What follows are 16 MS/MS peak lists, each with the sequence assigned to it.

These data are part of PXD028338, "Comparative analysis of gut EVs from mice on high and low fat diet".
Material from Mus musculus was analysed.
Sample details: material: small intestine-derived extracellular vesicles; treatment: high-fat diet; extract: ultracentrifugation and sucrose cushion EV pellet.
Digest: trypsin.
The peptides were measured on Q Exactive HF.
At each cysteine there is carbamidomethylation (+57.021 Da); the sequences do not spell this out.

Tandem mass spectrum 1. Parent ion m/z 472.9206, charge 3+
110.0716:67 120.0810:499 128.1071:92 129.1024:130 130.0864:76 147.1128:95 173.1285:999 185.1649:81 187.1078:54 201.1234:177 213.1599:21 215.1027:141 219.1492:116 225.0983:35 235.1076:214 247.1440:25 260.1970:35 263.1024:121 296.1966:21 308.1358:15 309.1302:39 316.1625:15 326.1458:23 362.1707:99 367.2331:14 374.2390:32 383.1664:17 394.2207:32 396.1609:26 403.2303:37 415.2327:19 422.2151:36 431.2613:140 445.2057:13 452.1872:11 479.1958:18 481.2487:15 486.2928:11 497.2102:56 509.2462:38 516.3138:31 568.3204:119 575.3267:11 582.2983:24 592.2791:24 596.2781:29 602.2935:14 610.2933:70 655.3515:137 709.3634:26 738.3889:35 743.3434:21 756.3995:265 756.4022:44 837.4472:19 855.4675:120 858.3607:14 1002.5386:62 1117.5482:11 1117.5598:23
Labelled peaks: {"immonium H": 110.0716, "immonium F": 120.0810, "y1-H2O": 129.1024, "y1-NH3": 130.0864, "y1": 147.1128, "a2": 173.1285, "internal IV-CO": 185.1649, "internal VD-CO": 187.1078, "b2": 201.1234, "internal IV": 213.1599, "internal VD": 215.1027, "internal FV-CO": 219.1492, "internal SH": 225.0983, "internal DF-CO": 235.1076, "internal FV": 247.1440, "y2": 260.1970, "internal DF": 263.1024, "internal TSH-H2O": 308.1358, "internal HGN": 309.1302, "internal TSH": 326.1458, "internal VDF": 362.1707, "y3": 374.2390, "internal TSHG": 383.1664, "internal SHGN": 396.1609, "internal HGNI": 422.2151, "y4": 431.2613, "y5": 568.3204, "y6": 655.3515, "y7-H2O": 738.3889, "y7": 756.3995, "y8": 855.4675, "y9": 1002.5386, "y10": 1117.5598}
Likeliest peptide: SIVDFVTSHGNIK
Confidence in the match: 99%

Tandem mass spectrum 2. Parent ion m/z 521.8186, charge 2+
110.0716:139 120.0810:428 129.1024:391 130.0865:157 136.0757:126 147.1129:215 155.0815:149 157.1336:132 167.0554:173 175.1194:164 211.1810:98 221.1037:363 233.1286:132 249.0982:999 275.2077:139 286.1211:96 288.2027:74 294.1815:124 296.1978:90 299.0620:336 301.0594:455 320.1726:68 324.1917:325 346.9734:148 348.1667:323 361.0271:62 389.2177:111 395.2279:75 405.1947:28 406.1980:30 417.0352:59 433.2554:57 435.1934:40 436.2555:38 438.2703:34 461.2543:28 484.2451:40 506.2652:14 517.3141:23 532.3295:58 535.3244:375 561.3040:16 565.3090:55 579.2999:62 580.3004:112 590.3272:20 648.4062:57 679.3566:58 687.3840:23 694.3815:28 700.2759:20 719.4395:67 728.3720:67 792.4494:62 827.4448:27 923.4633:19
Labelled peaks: {"y1-H2O": 129.1024, "y1-NH3": 130.0865, "immonium Y": 136.0757, "y1": 147.1129, "y2": 275.2077, "a3": 296.1978, "b3": 324.1917, "internal PYK": 389.2177, "b4": 395.2279, "y3": 438.2703, "y4-H2O": 517.3141, "y4": 535.3244, "y5": 648.4062, "y6": 719.4395}
Likeliest peptide: [Gln->pyro-Glu]-QLVALPYKK
Confidence in the match: 99%

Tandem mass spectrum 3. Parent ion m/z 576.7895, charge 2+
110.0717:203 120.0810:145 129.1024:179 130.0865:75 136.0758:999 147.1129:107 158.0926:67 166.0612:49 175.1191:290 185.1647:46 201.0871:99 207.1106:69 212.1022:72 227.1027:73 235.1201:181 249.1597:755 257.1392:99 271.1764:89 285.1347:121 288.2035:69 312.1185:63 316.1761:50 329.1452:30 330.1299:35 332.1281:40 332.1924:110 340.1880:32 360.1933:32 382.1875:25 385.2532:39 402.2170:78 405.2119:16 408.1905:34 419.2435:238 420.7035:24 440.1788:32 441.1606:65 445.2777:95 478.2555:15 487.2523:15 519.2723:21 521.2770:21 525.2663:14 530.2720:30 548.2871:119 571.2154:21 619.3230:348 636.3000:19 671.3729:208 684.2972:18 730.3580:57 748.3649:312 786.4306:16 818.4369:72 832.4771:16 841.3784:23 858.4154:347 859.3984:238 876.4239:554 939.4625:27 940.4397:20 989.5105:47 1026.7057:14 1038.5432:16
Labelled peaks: {"immonium Y": 136.0758, "y1-NH3": 158.0926, "y1": 175.1191, "internal EA": 201.0871, "a2": 249.1597, "y2-NH3": 271.1764, "y2": 288.2035, "internal EAE-H2O": 312.1185, "internal QEA": 329.1452, "internal EAE": 330.1299, "internal AEM": 332.1281, "y3-NH3": 402.2170, "b3": 405.2119, "y3": 419.2435, "y4-H2O": 530.2720, "y4": 548.2871, "y5": 619.3230, "y6-H2O": 730.3580, "y6": 748.3649, "y7-H2O": 858.4154, "y7-NH3": 859.3984, "y7": 876.4239, "y8": 989.5105}
Likeliest peptide: YIQEAEMLR
Confidence in the match: 99%

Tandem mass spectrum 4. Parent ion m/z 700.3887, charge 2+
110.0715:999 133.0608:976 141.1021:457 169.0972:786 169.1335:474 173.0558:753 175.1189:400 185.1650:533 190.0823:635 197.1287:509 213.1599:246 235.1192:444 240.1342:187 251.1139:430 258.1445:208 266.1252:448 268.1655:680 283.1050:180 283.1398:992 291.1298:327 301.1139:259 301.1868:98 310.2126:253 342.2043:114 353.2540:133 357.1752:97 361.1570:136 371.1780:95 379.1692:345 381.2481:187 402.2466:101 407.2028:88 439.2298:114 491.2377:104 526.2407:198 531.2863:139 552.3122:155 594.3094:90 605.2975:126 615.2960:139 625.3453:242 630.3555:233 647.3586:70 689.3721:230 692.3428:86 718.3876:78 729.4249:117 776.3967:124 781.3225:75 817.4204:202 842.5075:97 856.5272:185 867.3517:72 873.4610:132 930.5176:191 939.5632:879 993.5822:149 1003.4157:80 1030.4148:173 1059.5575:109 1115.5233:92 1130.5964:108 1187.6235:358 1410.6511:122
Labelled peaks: {"immonium H": 110.0715, "y1": 175.1189, "a2": 185.1650, "b2": 213.1599, "internal VGAE": 357.1752, "y3": 439.2298, "y4": 552.3122, "y10++": 594.3094, "y5": 689.3721, "y7": 930.5176, "y8": 1059.5575, "y9": 1130.5964, "y10": 1187.6235}
Likeliest peptide: IVGAEIQHITYR
Confidence in the match: 99%

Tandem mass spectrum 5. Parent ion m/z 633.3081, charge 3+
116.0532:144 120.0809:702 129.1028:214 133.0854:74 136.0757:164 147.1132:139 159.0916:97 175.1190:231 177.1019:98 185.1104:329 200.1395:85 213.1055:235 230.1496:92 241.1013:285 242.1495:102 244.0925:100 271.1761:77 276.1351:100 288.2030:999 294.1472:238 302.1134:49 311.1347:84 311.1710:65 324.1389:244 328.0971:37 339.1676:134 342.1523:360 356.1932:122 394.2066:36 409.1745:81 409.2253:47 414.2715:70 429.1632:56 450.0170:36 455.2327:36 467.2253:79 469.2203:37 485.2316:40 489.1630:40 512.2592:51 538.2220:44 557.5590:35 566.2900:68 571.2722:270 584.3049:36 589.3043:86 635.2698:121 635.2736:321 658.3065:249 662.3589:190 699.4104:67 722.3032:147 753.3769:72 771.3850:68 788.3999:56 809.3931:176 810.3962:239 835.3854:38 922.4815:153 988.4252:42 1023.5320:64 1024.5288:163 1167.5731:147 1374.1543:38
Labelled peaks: {"immonium F": 120.0809, "y1-H2O": 129.1028, "y1": 147.1132, "y2-CH4SO": 230.1496, "b2": 244.0925, "y2-H2O": 276.1351, "y2": 294.1472, "b3-H2O": 339.1676, "internal NLQ": 356.1932, "y3": 409.1745, "internal SPED": 429.1632, "b4-H2O": 467.2253, "b4": 485.2316, "internal PEDM[Oxidation]": 489.1630, "y4": 538.2220, "b5-H2O": 566.2900, "y5-CH4SO": 571.2722, "b5": 584.3049, "y5": 635.2698, "y6-CH4SO": 658.3065, "y6": 722.3032, "y7-CH4SO": 771.3850, "b7": 788.3999, "y7": 835.3854}
Likeliest peptide: ENLQVFGFQLSPEDM[Oxidation]K
Confidence in the match: 90%

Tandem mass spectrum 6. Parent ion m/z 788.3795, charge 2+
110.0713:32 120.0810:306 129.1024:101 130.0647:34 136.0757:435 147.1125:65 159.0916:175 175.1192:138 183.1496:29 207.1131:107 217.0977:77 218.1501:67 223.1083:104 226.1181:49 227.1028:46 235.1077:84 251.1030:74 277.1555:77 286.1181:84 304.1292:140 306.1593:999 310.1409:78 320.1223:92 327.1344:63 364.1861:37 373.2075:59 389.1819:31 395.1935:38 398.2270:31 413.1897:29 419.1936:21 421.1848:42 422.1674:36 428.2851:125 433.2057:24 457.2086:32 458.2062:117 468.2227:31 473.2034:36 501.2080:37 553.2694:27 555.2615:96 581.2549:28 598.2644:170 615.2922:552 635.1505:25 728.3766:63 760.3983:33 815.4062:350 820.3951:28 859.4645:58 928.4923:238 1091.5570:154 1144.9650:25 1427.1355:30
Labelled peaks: {"immonium F": 120.0810, "immonium Y": 136.0757, "y1": 175.1192, "a2": 207.1131, "b2-H2O": 217.0977, "internal SY-CO": 223.1083, "b2": 235.1077, "internal SY": 251.1030, "internal YL": 277.1555, "b3-H2O": 304.1292, "y2": 306.1593, "internal PPD": 310.1409, "internal YY": 327.1344, "internal YLS": 364.1861, "y3": 421.1848, "y4-NH3": 501.2080, "y5-NH3": 598.2644, "y5": 615.2922, "y6": 728.3766, "y7": 815.4062, "y8": 928.4923, "y9": 1091.5570}
Likeliest peptide: FSSYYLSLPPDMR
Confidence in the match: 99%

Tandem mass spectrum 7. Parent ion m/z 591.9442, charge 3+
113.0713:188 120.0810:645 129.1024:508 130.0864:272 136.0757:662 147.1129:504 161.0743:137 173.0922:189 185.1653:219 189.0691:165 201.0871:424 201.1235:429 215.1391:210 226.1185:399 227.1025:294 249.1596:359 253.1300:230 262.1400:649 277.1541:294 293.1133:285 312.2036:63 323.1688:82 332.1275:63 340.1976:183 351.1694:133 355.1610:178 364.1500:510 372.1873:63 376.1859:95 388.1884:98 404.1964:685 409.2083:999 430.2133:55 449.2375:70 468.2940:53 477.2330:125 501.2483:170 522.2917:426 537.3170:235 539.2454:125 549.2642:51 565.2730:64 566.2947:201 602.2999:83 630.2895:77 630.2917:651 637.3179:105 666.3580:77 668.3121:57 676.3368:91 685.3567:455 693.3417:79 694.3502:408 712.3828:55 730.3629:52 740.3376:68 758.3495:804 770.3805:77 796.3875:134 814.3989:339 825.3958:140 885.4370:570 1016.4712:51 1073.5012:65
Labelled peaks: {"immonium F": 120.0810, "y1-H2O": 129.1024, "y1-NH3": 130.0864, "immonium Y": 136.0757, "y1": 147.1129, "internal GM-CO": 161.0743, "internal EA-CO": 173.0922, "internal GM": 189.0691, "internal EA": 201.0871, "internal GAP": 226.1185, "internal PE": 227.1025, "internal YL-CO": 249.1596, "y2": 262.1400, "internal YL": 277.1541, "internal EY": 293.1133, "internal MAE": 332.1275, "b4-CH4SO": 340.1976, "b7++": 351.1694, "internal GAPE": 355.1610, "internal AEY": 364.1500, "internal LFD": 376.1859, "b4": 404.1964, "y3": 409.2083, "internal AEYL": 477.2330, "b5": 501.2483, "y4": 522.2917, "b6-CH4SO": 566.2947, "a6": 602.2999, "b6": 630.2917, "y5": 685.3567, "b8-CH4SO": 694.3502, "b8-H2O": 740.3376, "b8": 758.3495, "y6-H2O": 796.3875, "y6": 814.3989, "b9-CH4SO": 825.3958, "y7": 885.4370, "y8": 1016.4712, "y9": 1073.5012}
Likeliest peptide: KM[Oxidation]GAPEAGMAEYLFDK
Confidence in the match: 99%

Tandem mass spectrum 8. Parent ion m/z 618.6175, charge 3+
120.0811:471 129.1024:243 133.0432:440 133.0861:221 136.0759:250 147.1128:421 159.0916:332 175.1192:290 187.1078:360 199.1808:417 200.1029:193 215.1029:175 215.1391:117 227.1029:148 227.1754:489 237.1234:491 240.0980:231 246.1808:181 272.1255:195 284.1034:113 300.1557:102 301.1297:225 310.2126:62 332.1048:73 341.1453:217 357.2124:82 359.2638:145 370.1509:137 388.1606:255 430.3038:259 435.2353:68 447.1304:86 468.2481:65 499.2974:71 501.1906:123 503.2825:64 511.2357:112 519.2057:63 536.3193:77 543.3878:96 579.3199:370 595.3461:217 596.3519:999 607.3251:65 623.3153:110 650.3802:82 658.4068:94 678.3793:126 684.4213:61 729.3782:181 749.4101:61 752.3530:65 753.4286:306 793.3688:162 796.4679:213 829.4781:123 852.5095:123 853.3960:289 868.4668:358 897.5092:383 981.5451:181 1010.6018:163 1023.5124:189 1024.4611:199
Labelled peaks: {"y1-H2O": 129.1024, "immonium C(cam)": 133.0432, "y1": 147.1128, "immonium W": 159.0916, "y2": 246.1808, "b2-NH3": 284.1034, "b2": 301.1297, "y3": 359.2638, "b3-H2O": 370.1509, "b3": 388.1606, "y4": 430.3038, "b4-H2O": 501.1906, "b4": 519.2057, "y5": 543.3878, "y6": 658.4068, "y8": 829.4781}
Likeliest peptide: WNSMCVSCGNDIALVK
Confidence in the match: 99%

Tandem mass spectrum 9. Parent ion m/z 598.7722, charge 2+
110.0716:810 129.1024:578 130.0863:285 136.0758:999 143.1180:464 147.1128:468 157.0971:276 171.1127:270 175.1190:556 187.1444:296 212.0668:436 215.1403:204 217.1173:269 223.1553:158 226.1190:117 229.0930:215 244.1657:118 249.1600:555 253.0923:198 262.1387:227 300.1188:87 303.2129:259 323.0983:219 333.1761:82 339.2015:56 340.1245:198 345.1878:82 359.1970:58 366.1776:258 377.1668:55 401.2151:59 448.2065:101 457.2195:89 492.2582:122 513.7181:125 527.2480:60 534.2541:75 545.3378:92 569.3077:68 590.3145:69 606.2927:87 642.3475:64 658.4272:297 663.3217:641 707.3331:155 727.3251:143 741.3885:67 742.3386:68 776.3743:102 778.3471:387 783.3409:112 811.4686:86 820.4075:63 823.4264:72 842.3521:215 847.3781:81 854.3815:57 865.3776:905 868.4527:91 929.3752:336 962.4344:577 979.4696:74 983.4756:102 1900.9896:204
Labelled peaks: {"a2": 143.1180, "b2": 171.1127, "y1": 175.1190, "y3-CH4SO": 345.1878, "y4-CH4SO": 492.2582, "y9++": 513.7181, "b6": 527.2480, "y6-CH4SO": 663.3217, "y6": 727.3251, "y7-CH4SO": 778.3471, "y7": 842.3521, "y8-CH4SO": 865.3776, "y8": 929.3752, "y9-CH4SO": 962.4344}
Likeliest peptide: AVPSDGNFSM[Oxidation]R
Confidence in the match: 90%

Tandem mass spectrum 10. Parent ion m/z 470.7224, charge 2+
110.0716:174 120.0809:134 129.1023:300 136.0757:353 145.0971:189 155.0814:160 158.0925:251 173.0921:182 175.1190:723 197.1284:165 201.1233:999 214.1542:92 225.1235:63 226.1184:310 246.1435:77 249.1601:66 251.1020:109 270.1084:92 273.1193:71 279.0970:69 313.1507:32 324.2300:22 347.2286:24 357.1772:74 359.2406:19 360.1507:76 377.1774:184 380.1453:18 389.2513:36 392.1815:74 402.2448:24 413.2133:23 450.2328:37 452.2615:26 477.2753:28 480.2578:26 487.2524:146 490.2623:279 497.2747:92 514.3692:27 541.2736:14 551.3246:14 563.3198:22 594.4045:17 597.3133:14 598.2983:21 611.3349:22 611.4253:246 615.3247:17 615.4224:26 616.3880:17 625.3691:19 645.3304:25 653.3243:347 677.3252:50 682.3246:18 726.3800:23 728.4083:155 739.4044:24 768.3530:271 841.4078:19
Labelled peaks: {"immonium Y": 136.0757, "a2": 145.0971, "b2-H2O": 155.0814, "y1-NH3": 158.0925, "b2": 173.0921, "y1": 175.1190, "internal LS": 201.1233, "internal DY-CO": 251.1020, "b3-H2O": 270.1084, "y2-NH3": 273.1193, "internal DY": 279.0970, "y3-NH3": 360.1507, "y3": 377.1774, "internal TDY": 380.1453, "internal DYL": 392.1815, "y4": 490.2623, "y5": 653.3243, "y6": 768.3530}
Likeliest peptide: ATDYLSDR
Confidence in the match: 99%

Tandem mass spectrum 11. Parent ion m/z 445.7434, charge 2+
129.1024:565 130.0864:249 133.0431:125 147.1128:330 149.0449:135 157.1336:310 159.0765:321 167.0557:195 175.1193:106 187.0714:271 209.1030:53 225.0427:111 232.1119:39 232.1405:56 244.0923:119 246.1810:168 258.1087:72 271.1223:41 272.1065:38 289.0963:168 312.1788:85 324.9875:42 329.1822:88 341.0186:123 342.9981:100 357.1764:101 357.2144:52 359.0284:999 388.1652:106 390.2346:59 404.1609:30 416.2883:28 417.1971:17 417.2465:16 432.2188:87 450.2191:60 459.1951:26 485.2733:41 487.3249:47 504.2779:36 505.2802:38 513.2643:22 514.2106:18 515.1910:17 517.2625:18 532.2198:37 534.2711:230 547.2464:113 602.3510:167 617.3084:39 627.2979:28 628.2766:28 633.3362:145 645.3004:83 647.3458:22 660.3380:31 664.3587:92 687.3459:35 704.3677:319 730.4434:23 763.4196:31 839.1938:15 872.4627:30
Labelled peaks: {"y1-H2O": 129.1024, "y1-NH3": 130.0864, "a1": 133.0431, "y1": 147.1128, "internal DAG": 244.0923, "y2": 246.1810, "b2-H2O": 271.1223, "b2-NH3": 272.1065, "internal DAGL": 357.1764, "y7-NH3++": 357.2144, "b3": 404.1609, "y4": 416.2883, "y5": 487.3249, "b5-H2O": 514.2106, "b5-NH3": 515.1910, "b5": 532.2198, "y6": 602.3510, "a6": 617.3084, "b6-H2O": 627.2979, "b6-NH3": 628.2766, "b6": 645.3004, "y7": 730.4434}
Likeliest peptide: CKDAGLVK
Confidence in the match: 99%

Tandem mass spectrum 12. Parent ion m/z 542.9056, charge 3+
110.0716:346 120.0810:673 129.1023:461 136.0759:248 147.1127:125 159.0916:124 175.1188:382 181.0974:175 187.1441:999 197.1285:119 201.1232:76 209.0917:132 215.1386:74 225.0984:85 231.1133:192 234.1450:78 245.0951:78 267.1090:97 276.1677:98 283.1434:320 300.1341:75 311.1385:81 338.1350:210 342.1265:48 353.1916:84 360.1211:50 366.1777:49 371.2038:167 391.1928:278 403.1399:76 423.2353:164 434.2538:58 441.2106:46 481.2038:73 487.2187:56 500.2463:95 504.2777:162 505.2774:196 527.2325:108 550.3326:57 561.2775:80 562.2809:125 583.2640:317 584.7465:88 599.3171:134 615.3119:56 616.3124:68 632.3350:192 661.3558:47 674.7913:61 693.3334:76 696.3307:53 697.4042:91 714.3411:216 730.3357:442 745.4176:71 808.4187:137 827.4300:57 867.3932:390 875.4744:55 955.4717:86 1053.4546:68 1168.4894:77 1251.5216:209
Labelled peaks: {"immonium H": 110.0716, "immonium F": 120.0810, "y1": 175.1188, "a2": 187.1441, "b2-H2O": 197.1285, "b2": 215.1386, "internal PM[Oxidation]": 245.0951, "internal EH": 267.1090, "y2": 276.1677, "internal PM[Oxidation]D": 360.1211, "y3": 423.2353, "y8++": 527.2325, "y4": 583.2640, "y9++": 584.7465, "y5": 730.3357, "y6": 867.3932, "y8": 1053.4546, "y9": 1168.4894, "y10-CH4SO": 1251.5216}
Likeliest peptide: TIPM[Oxidation]DGEHFCFTR
Confidence in the match: 99%

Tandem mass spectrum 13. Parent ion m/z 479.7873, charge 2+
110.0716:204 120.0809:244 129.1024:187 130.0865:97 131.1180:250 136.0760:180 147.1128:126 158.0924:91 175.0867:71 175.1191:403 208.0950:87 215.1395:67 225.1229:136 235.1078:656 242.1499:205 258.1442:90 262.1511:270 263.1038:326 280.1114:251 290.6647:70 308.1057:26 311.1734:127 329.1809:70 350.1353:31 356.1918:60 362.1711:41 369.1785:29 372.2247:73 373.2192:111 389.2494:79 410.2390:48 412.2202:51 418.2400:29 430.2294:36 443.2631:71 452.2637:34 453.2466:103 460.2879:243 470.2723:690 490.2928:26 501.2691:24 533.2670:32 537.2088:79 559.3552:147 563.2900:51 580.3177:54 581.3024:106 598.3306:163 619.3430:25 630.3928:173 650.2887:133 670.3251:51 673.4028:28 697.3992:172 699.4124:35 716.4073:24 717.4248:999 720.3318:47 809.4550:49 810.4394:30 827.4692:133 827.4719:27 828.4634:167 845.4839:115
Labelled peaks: {"y1-NH3": 158.0924, "y1": 175.1191, "b2-NH3": 225.1229, "b2": 242.1499, "internal SAV": 258.1442, "b3-H2O": 311.1734, "b3": 329.1809, "y3-NH3": 372.2247, "y3": 389.2494, "y4-NH3": 443.2631, "y4": 460.2879, "y5": 559.3552, "y6": 630.3928, "y7-H2O": 699.4124, "y7": 717.4248, "y8-H2O": 827.4719, "y8-NH3": 828.4634, "y8": 845.4839}
Likeliest peptide: IQSAVATLR
Confidence in the match: 99%

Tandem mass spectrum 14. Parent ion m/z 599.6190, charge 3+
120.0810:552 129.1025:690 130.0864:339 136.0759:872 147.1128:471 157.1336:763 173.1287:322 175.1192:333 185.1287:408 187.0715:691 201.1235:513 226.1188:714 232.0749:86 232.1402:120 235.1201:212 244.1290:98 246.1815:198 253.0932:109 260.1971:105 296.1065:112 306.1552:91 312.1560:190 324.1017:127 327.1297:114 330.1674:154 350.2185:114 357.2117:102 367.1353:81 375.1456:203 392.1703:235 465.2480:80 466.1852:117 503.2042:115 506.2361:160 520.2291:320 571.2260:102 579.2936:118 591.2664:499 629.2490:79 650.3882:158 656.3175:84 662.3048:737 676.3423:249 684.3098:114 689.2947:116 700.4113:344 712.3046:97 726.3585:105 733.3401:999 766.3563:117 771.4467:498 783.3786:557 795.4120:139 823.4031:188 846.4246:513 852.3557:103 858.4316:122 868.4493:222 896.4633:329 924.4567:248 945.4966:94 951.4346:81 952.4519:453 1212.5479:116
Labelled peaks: {"immonium Y": 136.0759, "a2": 157.1336, "y1": 175.1192, "b2": 185.1287, "y2": 232.1402, "internal IES-H2O": 312.1560, "internal IES": 330.1674, "y3-NH3": 375.1456, "y3": 392.1703, "y4-NH3": 503.2042, "y4": 520.2291, "y5": 591.2664, "y6": 662.3048, "b6": 689.2947, "y7": 733.3401, "y8": 846.4246, "b7": 852.3557, "y9": 945.4966}
Likeliest peptide: AIESQCYVIAAAQCGR
Confidence in the match: 99%

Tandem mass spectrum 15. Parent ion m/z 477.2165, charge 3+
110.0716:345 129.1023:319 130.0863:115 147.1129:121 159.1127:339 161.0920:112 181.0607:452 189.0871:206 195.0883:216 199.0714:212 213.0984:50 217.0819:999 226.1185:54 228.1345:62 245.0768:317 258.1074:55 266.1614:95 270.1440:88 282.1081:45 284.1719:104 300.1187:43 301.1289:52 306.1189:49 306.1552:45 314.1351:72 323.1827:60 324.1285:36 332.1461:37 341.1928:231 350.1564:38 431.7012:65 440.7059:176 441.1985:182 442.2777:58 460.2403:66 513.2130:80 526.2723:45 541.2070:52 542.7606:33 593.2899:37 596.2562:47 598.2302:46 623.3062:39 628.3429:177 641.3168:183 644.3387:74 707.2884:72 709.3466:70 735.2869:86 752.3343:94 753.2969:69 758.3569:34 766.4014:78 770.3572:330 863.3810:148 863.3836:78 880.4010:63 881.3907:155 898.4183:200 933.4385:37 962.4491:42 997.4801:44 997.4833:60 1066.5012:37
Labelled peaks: {"immonium H": 110.0716, "y1-H2O": 129.1023, "y1-NH3": 130.0863, "y1": 147.1129, "internal TS-CO": 161.0920, "internal TS": 189.0871, "internal HG": 195.0883, "a2": 217.0819, "internal VQ": 228.1345, "b2": 245.0768, "internal QE": 258.1074, "y2-H2O": 266.1614, "y2": 284.1719, "internal YH": 301.1289, "y3-H2O": 323.1827, "internal HGH": 332.1461, "y3": 341.1928, "y7-H2O++": 440.7059, "y7-NH3++": 441.1985, "y4-H2O": 460.2403, "y9++": 542.7606, "y10++": 593.2899, "y5": 641.3168, "y6": 770.3572, "y7-H2O": 880.4010, "y7-NH3": 881.3907, "y7": 898.4183, "y8": 997.4833, "y9-H2O": 1066.5012}
Likeliest peptide: DETSVQEYHGHK
Confidence in the match: 99%

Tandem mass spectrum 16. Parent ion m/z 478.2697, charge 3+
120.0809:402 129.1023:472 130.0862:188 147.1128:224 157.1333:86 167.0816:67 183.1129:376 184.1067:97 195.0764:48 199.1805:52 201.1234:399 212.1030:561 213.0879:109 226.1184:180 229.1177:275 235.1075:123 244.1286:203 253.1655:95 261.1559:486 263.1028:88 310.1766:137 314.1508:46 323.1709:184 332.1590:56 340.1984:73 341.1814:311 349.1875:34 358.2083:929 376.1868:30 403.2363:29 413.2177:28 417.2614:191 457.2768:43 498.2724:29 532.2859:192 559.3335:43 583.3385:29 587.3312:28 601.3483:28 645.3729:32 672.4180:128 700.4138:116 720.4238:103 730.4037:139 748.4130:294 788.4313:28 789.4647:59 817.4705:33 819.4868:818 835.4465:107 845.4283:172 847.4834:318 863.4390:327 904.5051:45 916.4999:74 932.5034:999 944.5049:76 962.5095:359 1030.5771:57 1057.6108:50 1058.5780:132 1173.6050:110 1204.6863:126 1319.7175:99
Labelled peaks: {"immonium F": 120.0809, "y1-H2O": 129.1023, "y1-NH3": 130.0862, "y1": 147.1128, "a2": 201.1234, "b2": 229.1177, "y2-NH3": 244.1286, "y2": 261.1559, "internal PFS-H2O": 314.1508, "internal PFS": 332.1590, "y3-H2O": 340.1984, "y3-NH3": 341.1814, "y3": 358.2083, "b3": 376.1868, "internal FLR": 417.2614, "y4": 457.2768, "internal DFLR": 532.2859, "b5": 645.3729, "y7": 788.4313, "y9": 1057.6108, "y10": 1204.6863, "y11": 1319.7175}
Likeliest peptide: LDFLRPFSVPNK
Confidence in the match: 99%